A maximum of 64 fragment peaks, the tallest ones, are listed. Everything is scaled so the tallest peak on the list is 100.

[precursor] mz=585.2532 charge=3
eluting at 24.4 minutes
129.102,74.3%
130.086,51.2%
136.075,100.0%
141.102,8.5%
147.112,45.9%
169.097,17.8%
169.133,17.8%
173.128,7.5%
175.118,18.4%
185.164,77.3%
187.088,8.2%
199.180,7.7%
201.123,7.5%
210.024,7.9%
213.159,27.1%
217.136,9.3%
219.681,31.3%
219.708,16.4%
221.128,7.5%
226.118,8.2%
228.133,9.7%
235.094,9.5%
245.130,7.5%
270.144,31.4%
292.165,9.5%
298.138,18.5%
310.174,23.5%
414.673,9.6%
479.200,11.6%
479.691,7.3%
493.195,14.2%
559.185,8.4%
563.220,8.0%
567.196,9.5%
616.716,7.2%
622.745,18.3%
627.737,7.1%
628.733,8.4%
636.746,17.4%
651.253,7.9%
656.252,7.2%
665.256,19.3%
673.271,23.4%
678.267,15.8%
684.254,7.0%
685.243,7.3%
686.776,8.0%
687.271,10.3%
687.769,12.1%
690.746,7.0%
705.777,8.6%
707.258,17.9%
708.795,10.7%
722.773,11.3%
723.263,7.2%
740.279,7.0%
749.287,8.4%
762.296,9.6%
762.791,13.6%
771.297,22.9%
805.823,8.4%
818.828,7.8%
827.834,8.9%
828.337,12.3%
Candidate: VLMMNTGAEASETAYK and a calcium ion in place of two protons (+37.947 Da), position not fixed by the fragments [0.40]
Assignments: y1-18 at 129.102, y1-17 at 130.086, imm Y at 136.075, y1 at 147.112, a2 at 185.164, b2 at 213.159, y2-18 at 292.165, y2 at 310.174, y13^2 at 705.777, y14-18^2 at 762.296, y14-18^2 M+1 at 762.791, y14^2 at 771.297, y15-18^2 at 818.828, y15^2 at 827.834, y15^2 M+1 at 828.337

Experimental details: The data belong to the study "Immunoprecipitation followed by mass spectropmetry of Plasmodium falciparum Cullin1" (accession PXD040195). Sampled organism(s): Plasmodium falciparum 3D7. The enzyme used for digestion was trypsin. Data were collected with HCD fragmentation on Q Exactive HF.